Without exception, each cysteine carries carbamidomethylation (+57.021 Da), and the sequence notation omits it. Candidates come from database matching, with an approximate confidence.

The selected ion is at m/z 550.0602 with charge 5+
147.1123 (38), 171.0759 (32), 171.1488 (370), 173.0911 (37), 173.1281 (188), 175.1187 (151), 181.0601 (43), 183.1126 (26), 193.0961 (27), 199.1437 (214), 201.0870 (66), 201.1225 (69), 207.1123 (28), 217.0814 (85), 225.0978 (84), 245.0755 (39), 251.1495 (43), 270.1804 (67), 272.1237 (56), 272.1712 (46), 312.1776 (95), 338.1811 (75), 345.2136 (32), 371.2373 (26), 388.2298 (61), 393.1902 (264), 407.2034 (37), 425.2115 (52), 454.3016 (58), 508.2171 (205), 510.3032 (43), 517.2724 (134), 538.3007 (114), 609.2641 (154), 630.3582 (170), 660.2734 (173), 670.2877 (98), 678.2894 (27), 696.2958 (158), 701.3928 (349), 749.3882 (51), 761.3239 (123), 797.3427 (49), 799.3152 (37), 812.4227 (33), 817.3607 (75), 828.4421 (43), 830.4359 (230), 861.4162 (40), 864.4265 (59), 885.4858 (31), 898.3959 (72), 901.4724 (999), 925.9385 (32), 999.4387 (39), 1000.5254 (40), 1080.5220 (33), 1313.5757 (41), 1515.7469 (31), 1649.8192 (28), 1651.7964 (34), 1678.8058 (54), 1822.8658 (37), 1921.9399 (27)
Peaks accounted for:
175.1187  y1
393.1902  y3
508.2171  y4
609.2641  y5
696.2958  y6
797.3427  y7
201.1225  b2
425.2115  b4
538.3007  b5
885.4858  b8
1515.7469  b14
1678.8058  b15
925.9385  b17++
678.2894  y6-H2O
183.1126  b2-H2O
407.2034  b4-H2O
173.1281  a2
510.3032  a5
272.1237  int DGV
338.1811  int LSH
Peptide matches:
* SLSHLPLHSNKEDGYDGVTSTDSMR 99%
PTMs: none
Error: -0.7 ppm
Share of listed intensity explained: 29%
Bond coverage: 13 of 24
Protein's organism: Cricetulus griseus

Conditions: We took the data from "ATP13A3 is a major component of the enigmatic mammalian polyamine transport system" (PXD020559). The biological material was derived from Cricetulus griseus. Conditions of this sample: strain: CHO cells; material: cells; extract: membrane fraction. Peptides were generated by digestion with trypsin. MS/MS acquired on Q Exactive HF. Peaks come from MaxQuant's processed lists, in which most multiply charged fragments are given as 1+.